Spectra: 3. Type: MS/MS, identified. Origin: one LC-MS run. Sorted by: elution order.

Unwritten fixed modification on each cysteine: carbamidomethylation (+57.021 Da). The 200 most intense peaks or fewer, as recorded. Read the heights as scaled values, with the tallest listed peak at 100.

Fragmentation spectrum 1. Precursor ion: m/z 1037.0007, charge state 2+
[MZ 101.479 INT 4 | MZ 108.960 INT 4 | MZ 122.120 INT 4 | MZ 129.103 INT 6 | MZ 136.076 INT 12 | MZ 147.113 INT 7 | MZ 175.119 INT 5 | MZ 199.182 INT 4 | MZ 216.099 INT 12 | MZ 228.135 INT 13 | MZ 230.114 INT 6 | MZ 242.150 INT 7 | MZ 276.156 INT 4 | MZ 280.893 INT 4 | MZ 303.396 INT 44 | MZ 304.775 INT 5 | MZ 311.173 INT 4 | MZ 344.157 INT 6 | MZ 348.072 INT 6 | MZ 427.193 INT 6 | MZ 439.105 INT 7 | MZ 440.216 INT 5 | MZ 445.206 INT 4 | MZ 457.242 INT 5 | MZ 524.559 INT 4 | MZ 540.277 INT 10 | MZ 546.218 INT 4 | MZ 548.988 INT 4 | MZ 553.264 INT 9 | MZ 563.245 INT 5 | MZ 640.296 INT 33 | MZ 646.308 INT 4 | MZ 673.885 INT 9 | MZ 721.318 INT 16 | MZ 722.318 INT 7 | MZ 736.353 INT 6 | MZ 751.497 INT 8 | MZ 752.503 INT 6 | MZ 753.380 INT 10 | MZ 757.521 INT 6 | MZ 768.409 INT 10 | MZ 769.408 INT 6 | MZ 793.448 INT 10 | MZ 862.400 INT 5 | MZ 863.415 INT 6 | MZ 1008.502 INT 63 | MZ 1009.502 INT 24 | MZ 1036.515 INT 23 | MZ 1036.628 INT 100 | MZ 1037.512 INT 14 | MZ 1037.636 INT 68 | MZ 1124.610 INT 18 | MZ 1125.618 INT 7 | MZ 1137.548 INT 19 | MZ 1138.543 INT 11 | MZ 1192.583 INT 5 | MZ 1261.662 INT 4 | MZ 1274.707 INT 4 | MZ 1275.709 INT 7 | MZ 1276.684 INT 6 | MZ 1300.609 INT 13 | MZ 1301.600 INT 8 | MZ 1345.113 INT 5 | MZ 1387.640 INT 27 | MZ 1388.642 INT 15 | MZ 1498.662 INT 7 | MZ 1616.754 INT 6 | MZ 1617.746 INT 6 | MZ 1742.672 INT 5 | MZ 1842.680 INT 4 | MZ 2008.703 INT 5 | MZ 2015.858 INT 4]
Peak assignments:
147.113: y1 +K
276.156: y2 +E
553.264: y4 +NY
640.296: y5 +S
753.380: y6 +I
1008.502: y9 +PSA
1137.548: y10 +E
1300.609: y11 +Y
1387.640: y12 +S
1616.754: y14 +TQ
242.150: b3 +GAI
457.242: b5 +NT
129.103: y1-H2O
736.353: y6-NH3
1498.662: y13-NH3
440.216: b5-NH3
540.277: b6-H2O
1617.746: b16-NH3
216.099: NT internal
228.135: IN internal
230.114: TQ internal
445.206: NTTQ internal
136.076: immonium Y
1009.502: y9 isotope
1138.543: y10 isotope
1388.642: y12 isotope
Match: GAINTTQSYEPSAISNYEK
Estimated confidence: 0.99
Cleavages seen: 11 of 18; Order taken from the database: G1-I3, N4-T5, T6-Q7, P11-A13, N16-Y17

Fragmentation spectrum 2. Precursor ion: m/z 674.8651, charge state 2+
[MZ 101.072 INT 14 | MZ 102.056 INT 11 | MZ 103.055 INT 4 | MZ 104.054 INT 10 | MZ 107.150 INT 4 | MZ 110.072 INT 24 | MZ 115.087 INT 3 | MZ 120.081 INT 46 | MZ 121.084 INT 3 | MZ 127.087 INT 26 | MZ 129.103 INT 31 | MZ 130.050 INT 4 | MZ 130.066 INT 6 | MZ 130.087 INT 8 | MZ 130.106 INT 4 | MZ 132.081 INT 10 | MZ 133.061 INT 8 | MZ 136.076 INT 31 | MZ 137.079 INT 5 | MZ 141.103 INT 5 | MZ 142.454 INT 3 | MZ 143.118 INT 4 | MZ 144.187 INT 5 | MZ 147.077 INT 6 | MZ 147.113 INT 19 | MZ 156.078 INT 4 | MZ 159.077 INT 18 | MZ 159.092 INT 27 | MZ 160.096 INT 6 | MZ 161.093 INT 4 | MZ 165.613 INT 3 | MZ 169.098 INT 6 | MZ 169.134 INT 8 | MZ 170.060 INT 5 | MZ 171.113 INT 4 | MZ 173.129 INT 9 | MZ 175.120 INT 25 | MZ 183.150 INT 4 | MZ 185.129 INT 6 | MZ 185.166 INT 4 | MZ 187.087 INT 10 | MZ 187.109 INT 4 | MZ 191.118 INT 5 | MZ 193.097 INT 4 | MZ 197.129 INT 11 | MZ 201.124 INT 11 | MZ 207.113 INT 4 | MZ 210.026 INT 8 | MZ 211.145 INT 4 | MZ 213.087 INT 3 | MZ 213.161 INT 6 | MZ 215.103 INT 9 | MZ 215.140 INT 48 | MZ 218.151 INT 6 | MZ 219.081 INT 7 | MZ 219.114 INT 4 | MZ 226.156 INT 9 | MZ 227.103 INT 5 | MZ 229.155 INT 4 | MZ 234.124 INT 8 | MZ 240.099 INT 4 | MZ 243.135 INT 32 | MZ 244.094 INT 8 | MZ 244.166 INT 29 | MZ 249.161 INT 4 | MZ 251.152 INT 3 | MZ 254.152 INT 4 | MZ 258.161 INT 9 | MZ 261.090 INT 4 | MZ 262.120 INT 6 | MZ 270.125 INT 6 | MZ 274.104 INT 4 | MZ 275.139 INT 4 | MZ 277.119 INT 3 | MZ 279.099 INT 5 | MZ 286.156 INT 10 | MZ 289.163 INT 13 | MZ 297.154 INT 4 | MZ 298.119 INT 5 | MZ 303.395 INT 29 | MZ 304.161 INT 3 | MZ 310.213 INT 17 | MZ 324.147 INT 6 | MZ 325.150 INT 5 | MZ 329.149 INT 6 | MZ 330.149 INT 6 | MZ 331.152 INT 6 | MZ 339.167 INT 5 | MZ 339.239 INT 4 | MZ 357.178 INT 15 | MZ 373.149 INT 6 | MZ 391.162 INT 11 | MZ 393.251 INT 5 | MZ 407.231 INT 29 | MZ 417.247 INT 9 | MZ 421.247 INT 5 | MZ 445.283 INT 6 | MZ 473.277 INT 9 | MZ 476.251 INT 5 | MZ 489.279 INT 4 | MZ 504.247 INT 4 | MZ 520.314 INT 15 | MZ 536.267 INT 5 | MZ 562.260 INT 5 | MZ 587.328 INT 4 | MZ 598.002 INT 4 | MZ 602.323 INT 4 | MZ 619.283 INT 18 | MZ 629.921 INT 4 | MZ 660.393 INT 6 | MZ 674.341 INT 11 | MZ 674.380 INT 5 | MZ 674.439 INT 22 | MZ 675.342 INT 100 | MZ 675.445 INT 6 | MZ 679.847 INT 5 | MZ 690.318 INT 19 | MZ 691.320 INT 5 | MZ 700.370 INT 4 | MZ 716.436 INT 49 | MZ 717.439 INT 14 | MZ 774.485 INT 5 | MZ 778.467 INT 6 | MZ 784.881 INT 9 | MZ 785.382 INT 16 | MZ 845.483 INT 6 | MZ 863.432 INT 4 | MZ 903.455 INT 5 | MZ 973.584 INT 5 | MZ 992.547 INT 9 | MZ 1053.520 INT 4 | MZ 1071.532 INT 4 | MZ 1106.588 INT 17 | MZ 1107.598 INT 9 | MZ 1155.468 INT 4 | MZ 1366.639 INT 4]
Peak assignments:
147.113: y1 +K
244.166: y2 +P
407.231: y3 +Y
520.314: y4 +I
716.436: y6 +PV
845.483: y7 +E
992.547: y8 +F
1106.588: y9 +N
243.135: b2 +IE
357.178: b3 +N
504.247: b4 +F
129.103: y1-H2O
130.087: y1-NH3
226.156: y2-H2O
339.167: b3-H2O
215.140: a2
476.251: a4
310.213: PVI internal
373.149: ENF-H2O internal
391.162: ENF internal
473.277: PVIY internal
102.056: immonium E
120.081: immonium F
136.076: immonium Y
121.084: immonium F isotope
137.079: immonium Y isotope
717.439: y6 isotope
1107.598: y9 isotope
Match: IENFEPVIYPK
Estimated confidence: 0.99
Cleavages seen: 8 of 10; Order taken from the database: I1-E2, P6-V7

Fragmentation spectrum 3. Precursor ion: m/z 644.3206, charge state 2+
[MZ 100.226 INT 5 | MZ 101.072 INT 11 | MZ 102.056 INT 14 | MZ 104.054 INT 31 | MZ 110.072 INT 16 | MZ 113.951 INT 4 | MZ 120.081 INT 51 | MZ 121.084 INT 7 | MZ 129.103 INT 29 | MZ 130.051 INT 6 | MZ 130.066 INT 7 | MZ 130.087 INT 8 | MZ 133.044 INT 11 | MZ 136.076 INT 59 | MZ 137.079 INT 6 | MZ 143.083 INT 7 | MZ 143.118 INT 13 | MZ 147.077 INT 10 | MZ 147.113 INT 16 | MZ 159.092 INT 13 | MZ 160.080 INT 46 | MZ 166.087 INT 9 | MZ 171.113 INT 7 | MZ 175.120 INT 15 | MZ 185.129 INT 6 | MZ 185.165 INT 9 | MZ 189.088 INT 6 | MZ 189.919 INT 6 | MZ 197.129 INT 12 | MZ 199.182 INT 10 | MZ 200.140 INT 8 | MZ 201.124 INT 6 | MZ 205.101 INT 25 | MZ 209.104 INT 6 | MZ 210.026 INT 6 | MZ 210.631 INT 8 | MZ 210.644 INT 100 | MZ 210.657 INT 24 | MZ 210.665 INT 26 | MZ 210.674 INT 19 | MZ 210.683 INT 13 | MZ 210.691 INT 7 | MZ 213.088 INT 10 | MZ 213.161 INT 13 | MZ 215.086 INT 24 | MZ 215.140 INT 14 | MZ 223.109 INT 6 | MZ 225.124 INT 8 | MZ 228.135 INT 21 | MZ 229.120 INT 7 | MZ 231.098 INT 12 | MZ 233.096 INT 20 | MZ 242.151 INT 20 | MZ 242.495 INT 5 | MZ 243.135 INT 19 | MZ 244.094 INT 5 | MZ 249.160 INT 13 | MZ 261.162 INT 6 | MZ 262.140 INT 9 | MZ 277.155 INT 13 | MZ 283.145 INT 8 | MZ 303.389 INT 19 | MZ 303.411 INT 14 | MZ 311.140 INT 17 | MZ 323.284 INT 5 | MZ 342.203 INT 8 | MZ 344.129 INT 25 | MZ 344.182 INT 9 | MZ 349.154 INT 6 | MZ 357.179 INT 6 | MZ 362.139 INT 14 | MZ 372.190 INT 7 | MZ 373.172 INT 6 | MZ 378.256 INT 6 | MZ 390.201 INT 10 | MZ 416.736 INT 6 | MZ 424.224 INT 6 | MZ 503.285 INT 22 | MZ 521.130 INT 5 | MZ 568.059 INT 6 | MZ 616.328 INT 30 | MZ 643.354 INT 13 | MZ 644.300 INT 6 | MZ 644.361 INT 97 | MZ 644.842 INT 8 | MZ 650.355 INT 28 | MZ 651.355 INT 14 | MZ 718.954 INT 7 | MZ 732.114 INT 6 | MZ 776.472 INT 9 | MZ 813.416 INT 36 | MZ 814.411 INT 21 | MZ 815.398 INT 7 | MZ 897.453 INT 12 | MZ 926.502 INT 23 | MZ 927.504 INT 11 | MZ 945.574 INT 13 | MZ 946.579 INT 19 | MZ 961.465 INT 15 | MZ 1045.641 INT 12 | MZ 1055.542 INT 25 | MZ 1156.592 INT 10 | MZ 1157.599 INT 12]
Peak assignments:
147.113: y1 +K
262.140: y2 +D
390.201: y3 +Q
503.285: y4 +L
650.355: y5 +F
813.416: y6 +Y
926.502: y7 +L
1055.542: y8 +E
1156.592: y9 +T
233.096: b2 +MT
362.139: b3 +E
129.103: y1-H2O
130.087: y1-NH3
372.190: y3-H2O
373.172: y3-NH3
215.086: b2-H2O
344.129: b3-H2O
205.101: a2
344.182: TEL internal
357.179: LQD internal
424.224: LYF internal
101.072: immonium Q
102.056: immonium E
104.054: immonium M
120.081: immonium F
136.076: immonium Y
121.084: immonium F isotope
137.079: immonium Y isotope
651.355: y5 isotope
927.504: y7 isotope
1157.599: y9 isotope
Match: MTELYFLQDK
Estimated confidence: 0.99
Cleavages seen: 9 of 9; Order taken from the database: none

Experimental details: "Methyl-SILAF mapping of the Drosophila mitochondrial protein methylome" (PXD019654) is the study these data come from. The sample derives from Drosophila melanogaster. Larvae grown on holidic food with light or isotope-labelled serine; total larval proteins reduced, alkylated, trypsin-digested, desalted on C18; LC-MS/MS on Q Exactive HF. Proteolytic enzyme: trypsin. Fragmented by HCD.